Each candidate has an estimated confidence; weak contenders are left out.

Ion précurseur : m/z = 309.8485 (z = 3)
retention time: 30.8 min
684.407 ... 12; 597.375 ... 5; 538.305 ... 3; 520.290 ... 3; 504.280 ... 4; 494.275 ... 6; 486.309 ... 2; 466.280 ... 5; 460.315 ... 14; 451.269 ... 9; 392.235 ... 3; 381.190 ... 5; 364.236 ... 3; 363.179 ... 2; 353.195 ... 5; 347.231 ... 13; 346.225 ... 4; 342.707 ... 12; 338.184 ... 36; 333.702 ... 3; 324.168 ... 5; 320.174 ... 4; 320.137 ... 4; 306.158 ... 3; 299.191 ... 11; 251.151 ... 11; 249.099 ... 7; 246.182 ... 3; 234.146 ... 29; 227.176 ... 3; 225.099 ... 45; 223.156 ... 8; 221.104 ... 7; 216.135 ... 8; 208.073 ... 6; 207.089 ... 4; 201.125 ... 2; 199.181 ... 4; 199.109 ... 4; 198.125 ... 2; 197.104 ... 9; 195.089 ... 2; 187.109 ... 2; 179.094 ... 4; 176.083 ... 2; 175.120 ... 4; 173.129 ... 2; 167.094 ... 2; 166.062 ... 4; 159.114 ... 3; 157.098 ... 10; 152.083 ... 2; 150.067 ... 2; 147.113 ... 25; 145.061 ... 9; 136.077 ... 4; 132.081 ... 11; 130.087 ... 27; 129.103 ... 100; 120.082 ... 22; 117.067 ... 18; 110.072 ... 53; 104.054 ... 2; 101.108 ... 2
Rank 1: SGVSHLLSK, 99%
Modified residues: none
Elemental formula: C40H70N12O13
Precursor error: +5.5 ppm
Share of listed intensity explained: 63%
Bond coverage: 7 of 8
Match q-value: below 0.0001
Residues whose order the peaks leave open: S1-G2
Annotation: y1-H2O+ (129.10) | immonium H (110.07) | internal-SHL (338.18) | y2+ (234.15) | y1-NH3+ (130.09) | y1+ (147.11) | a2+ (117.07) | y4+ (460.32) | y3+ (347.23) | y6++ (342.71) | y6+ (684.41) | y5++ (299.19) | b2+ (145.06) | internal-SHLL (451.27) | a3+ (216.14) | internal-GVSH (381.19) | y5+ (597.38) | internal-VSH (324.17) | internal-SHL-H2O (320.17) | internal-VSH-H2O (306.16) | internal-HLL (364.24) | y6-H2O++ (333.70) | immonium K (101.11)

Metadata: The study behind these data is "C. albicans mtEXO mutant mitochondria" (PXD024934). Organism of origin: Candida albicans. Recorded for this sample: material: isolated mitochondria; extract: FASP trypsin digest. Proteolysis was carried out with trypsin. Peptides were fragmented with HCD and the spectra were recorded on LTQ Orbitrap Elite.